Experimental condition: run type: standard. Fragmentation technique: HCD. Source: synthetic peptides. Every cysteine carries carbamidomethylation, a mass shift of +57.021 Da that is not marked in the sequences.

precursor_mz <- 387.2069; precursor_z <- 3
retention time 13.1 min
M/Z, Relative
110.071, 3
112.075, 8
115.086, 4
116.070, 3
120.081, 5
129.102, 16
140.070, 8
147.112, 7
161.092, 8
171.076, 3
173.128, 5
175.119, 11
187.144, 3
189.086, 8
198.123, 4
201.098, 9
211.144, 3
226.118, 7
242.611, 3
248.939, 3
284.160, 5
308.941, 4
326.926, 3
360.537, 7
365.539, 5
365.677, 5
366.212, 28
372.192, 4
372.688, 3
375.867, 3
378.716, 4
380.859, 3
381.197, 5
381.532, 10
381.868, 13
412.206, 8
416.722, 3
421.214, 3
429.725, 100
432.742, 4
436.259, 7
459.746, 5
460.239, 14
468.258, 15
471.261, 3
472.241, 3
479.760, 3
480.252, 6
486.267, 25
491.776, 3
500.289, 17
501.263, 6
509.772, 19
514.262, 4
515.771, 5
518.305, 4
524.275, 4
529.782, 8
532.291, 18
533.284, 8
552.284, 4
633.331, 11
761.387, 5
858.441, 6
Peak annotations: y_1 = 147.112 | y_4 = 518.305 | y_5 = 633.331 | y_6 = 761.387 | y_6^2 = 381.197 | y_7 = 858.441 | y_7^2 = 429.725 | y_8^2 = 486.267 | y_9^2 = 529.782 | b_2 = 189.086 | y_1-18 = 129.102 | y_4-18 = 500.289 | y_6-18^2 = 372.192 | y_6-17^2 = 372.688 | y_7-17^2 = 421.214 | b_2-18 = 171.076 | b_3-18 = 284.160 | a_2 = 161.092 | p-17^3 = 381.532 | internal PQ-28 = 198.123 | internal LP = 211.144 | internal PQ = 226.118 | p-17^3 13C = 381.868
Proposed sequence: TSLPQDNTRK (prob. 99%)
Modified residues: none
Monoisotopic mass: 1158.5993 Da
Precursor mass error: -0.4 ppm
Measured neutral mass: 1158.599 Da